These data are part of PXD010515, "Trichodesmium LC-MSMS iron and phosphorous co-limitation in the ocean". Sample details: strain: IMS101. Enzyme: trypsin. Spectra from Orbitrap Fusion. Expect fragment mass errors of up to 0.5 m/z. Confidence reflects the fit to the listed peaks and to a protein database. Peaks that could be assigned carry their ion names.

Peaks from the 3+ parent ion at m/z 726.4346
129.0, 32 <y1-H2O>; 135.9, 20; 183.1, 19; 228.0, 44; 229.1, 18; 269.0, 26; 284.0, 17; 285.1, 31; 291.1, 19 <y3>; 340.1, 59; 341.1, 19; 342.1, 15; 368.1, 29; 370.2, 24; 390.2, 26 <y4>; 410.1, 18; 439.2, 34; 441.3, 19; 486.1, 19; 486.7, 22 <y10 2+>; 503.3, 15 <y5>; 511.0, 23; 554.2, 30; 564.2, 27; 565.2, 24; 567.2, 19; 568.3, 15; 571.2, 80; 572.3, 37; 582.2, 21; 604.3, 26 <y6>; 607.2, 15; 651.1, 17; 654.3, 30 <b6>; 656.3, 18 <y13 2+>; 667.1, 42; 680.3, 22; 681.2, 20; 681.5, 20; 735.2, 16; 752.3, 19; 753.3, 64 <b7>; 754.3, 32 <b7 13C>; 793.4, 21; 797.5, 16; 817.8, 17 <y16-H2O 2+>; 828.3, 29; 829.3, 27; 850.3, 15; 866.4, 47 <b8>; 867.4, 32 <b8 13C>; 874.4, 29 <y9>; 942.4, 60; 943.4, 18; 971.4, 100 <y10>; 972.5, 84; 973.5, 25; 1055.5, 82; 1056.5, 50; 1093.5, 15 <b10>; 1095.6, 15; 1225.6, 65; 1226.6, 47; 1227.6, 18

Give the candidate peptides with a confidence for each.
SVKPIEVILNLPGNVTLVSGK, probability 99%

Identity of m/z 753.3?
Peak at m/z 753.3, assigned b7: the first 7 residues (SVKPIEV), charge 1+.

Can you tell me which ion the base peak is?
m/z 971.4 is y10: the last 10 residues (PGNVTLVSGK), charge 1+.